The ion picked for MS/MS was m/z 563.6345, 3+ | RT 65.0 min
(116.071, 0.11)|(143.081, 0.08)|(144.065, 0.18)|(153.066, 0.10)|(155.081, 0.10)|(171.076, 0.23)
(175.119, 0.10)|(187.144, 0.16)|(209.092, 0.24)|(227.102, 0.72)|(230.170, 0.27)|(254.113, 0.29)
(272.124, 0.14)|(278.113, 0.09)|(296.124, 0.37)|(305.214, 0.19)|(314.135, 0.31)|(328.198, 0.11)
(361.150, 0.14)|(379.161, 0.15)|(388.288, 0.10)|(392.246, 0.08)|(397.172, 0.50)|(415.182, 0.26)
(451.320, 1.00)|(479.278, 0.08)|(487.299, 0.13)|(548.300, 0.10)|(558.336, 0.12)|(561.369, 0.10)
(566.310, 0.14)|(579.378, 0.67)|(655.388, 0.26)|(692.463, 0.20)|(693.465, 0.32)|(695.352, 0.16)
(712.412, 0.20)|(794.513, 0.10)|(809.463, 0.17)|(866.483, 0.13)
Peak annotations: 175.119 -> y1+, 487.299 -> y5+, 558.336 -> y6+, 655.388 -> y7+, 328.198 -> y7++, 712.412 -> y8+, 809.463 -> y9+, 866.483 -> y10+, 392.246 -> b1+, 479.278 -> b2+, 566.310 -> b3+, 695.352 -> b4+, 548.300 -> b3-H2O+, 305.214 -> intact tag
Best candidate: (tmtpro)-SSSEQGPGPAAALGR - 0.99
Calculated mass: 1687.8814 Da | Mass error: +0.2 ppm | Share of listed intensity explained: 22% | Bonds covered: 11 of 14 | Protein: DNL-type zinc finger protein (DNLZ, Q5SXM8) | Precursor neutral mass: 1687.882 Da

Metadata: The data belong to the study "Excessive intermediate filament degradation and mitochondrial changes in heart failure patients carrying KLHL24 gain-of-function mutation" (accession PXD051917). The biological material was derived from Homo sapiens. For digestion, trypsin was used. For these measurements the instrument was Orbitrap Exploris 480 and fragmentation was done by HCD.